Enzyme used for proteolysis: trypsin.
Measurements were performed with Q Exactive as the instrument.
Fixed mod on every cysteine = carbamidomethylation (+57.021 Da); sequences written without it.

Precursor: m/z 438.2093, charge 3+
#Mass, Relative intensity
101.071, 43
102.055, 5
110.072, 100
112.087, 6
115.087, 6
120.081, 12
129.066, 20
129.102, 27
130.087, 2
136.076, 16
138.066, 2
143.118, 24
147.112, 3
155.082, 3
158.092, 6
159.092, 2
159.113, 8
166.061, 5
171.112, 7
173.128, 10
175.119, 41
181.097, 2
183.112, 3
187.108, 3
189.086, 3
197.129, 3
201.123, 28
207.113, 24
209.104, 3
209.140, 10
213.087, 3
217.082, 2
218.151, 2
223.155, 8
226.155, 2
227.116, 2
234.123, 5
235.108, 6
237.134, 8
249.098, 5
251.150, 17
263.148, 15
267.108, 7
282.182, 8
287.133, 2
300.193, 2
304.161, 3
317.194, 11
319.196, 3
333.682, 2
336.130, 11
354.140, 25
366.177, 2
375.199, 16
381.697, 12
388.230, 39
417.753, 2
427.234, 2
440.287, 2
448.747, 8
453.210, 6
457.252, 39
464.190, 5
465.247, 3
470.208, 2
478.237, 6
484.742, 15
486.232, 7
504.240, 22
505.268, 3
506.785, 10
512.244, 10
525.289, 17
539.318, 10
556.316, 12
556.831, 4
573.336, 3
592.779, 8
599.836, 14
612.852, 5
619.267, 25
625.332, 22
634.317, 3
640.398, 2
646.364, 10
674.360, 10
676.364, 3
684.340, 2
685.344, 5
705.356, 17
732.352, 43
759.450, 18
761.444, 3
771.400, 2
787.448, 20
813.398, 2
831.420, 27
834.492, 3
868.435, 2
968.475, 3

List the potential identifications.
GASEHVLDEAER 0.99

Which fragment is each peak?
175.119 [y1 +R]; 304.161 [y2 +E]; 375.199 [y3 +A]; 504.240 [y4 +E]; 619.267 [y5 +D]; 732.352 [y6 +L]; 831.420 [y7 +V]; 968.475 [y8 +H]; 484.742 [y8++]; 592.779 [y10++ +SE]; 129.066 [b2 +GA]; 158.092 [y1-NH3]; 287.133 [y2-NH3]; 486.232 [y4-H2O]; 464.190 [b5-H2O]; 101.071 [a2]; 336.130 [int(SEH-H2O)]; 354.140 [int(SEH)]; 366.177 [int(EHV)]; 453.210 [int(SEHV)]; 465.247 [int(HVLD)]; 102.055 [imm E]; 110.072 [imm H]; 112.087 [imm R-NH3]